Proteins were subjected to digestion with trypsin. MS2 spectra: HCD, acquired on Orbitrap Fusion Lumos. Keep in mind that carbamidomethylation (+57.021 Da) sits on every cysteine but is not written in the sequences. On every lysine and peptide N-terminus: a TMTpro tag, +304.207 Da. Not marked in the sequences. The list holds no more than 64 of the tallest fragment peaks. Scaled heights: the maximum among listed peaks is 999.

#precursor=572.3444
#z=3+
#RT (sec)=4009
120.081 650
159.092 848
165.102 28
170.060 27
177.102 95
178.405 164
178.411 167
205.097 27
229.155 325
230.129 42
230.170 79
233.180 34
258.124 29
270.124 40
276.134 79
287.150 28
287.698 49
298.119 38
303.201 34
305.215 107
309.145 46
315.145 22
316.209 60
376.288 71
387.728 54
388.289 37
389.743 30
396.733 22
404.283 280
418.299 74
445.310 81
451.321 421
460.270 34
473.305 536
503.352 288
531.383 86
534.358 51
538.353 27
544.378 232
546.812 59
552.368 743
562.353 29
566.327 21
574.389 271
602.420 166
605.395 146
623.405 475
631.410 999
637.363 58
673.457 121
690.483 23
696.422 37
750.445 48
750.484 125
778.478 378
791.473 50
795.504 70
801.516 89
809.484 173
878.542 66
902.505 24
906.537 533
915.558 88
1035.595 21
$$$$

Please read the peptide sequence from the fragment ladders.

Precursor m/z = 572.3444, charge = 3+, neutral mass = 1714.011 Da.

y ladder (C-terminus first), start = water + proton (19.018):
y1 451.321: +432.303 = K(+304.21)
y2 552.368: +101.047 = T
y3 623.405: +71.037 = A
y4 809.484: +186.079 = W
Taking the last y ion from MH+ leaves 905.53 = a gap (residues unknown)

b ladder as read from the N-terminus, with a proton (1.007) as the base:
b1 404.283: +403.276 = V with the terminal +304.21
b2 503.352: +99.069 = V
b3 574.389: +71.037 = A
b4 631.410: +57.021 = G
b5 778.478: +147.068 = F
b6 906.537: +128.059 = Q

Assigned peptide VVAGFQWATK, theoretical mass 1714.006 Da.

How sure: very high, 99%
Peaks accounted for:
m/z 120.081: immonium F
m/z 159.092: immonium W
m/z 177.102: int(GF-CO)
m/z 205.097: int(GF)
m/z 230.129: int(WA-CO)
m/z 258.124: int(WA)
m/z 276.134: int(FQ)
m/z 287.150: int(QW-CO)
m/z 303.201: y3-H2O++
m/z 305.215: cleaved tag
m/z 315.145: int(QW)
m/z 376.288: a1
m/z 396.733: y4-NH3++
m/z 404.283: b1
m/z 451.321: y1
m/z 460.270: y5-H2O++
m/z 503.352: b2
m/z 534.358: y2-H2O
m/z 552.368: y2
m/z 574.389: b3
m/z 605.395: y3-H2O
m/z 623.405: y3
m/z 631.410: b4
m/z 750.484: a5
m/z 778.478: b5
m/z 791.473: y4-H2O
m/z 809.484: y4
m/z 878.542: a6
m/z 906.537: b6